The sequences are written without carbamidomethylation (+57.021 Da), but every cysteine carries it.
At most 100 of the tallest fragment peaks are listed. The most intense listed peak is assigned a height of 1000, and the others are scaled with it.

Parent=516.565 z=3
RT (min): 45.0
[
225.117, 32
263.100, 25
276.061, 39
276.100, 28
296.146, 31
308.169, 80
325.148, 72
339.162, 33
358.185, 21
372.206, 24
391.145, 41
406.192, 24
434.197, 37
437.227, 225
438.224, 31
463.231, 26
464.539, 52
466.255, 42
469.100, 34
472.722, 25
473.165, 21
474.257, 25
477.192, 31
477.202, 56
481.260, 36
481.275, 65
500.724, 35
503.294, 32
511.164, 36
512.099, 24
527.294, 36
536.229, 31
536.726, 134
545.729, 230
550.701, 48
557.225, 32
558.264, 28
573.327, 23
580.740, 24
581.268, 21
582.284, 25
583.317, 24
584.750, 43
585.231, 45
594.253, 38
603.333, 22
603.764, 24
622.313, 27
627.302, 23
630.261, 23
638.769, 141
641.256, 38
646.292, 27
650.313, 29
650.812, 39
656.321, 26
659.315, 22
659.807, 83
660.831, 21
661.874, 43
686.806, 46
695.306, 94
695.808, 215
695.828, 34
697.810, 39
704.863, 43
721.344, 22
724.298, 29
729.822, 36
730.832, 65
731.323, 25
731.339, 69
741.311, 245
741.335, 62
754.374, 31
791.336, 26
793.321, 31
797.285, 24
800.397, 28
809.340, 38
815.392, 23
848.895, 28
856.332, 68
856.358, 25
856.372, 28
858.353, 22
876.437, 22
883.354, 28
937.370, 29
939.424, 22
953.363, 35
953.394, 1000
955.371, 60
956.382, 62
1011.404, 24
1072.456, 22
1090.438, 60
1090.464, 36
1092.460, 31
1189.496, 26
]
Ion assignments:
741.311	y(5)
856.332	y(6)
953.394	y(7)
477.202	y(7)²⁺
1090.464	y(8)
545.729	y(8)²⁺
638.769	y(9)²⁺
695.306	y(10)²⁺
730.832	y(11)²⁺
724.298	y(5)-NH3
1072.456	y(8)-H2O
536.726	y(8)-H2O²⁺
630.261	y(9)-NH3²⁺
686.806	y(10)-NH3²⁺
437.227	int LWH
731.339	y(11)²⁺ 13C
ID: SALWHPDCFVCR
Confidence in the match: almost certain
Elemental formula: C68H98N20O18S2 | Calculated mass: 1546.6809 Da | Share of listed intensity explained: 45% | Bond coverage: 7 of 11 | Protein: Transforming growth factor beta-1-induced transcript 1 protein (TGFB1I1, O43294) | Position in protein: 362-373 | Order taken from the database: C8-R12

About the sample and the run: Organism(s): Homo sapiens. Conditions of this sample: material: esophagogastric junction tissue. The peptides come from proteins digested with trypsin. Source instrument: autoflex.